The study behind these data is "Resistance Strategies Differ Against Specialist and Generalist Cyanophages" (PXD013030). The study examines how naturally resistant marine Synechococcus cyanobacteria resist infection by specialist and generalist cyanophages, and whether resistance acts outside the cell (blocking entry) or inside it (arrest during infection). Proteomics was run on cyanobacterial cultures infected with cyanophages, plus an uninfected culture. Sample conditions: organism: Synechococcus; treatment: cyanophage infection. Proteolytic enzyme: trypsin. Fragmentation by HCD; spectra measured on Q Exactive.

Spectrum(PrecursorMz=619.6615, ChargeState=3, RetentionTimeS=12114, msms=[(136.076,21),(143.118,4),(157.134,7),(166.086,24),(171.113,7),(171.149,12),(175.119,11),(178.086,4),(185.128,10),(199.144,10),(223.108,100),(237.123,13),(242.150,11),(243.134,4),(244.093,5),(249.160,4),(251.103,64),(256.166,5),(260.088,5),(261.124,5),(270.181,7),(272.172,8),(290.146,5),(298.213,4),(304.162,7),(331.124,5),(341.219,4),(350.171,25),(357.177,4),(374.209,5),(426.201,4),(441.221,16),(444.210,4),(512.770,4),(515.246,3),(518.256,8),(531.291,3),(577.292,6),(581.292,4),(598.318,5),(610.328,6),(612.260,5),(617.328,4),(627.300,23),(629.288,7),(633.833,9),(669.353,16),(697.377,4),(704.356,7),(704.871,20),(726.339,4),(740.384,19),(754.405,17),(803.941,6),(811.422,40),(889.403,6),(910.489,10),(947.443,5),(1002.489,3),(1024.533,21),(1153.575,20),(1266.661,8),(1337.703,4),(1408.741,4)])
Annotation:
- 175.119: y1 +R
- 304.162: y2 +E
- 441.221: y3 +H
- 627.300: y4 +W
- 740.384: y5 +L
- 811.422: y6 +A
- 910.489: y7 +V
- 1024.533: y8 +N
- 512.770: y8²⁺
- 1153.575: y9 +E
- 577.292: y9²⁺
- 1266.661: y10 +L
- 633.833: y10²⁺
- 1337.703: y11 +A
- 669.353: y11²⁺
- 1408.741: y12 +A
- 704.871: y12²⁺
- 754.405: y13²⁺ +V
- 803.941: y14²⁺ +V
- 251.103: b2 +SY
- 350.171: b3 +V
- 223.108: a2
- 143.118: internal VA-CO
- 157.134: internal AL-CO
- 171.113: internal VA
- 171.149: internal VV-CO
- 185.128: internal AL
- 199.144: internal VV
- 242.150: internal VAA
- 243.134: internal LE
- 244.093: internal EN
- 256.166: internal AAL
- 270.181: internal VVA
- 341.219: internal VVAA
- 357.177: internal LEN
- 136.076: imm Y
Assignment: SYVVAALENVALWHER
Estimated confidence: confident, 99%
Molecular formula: C85H129N23O24
Matched intensity: 77%
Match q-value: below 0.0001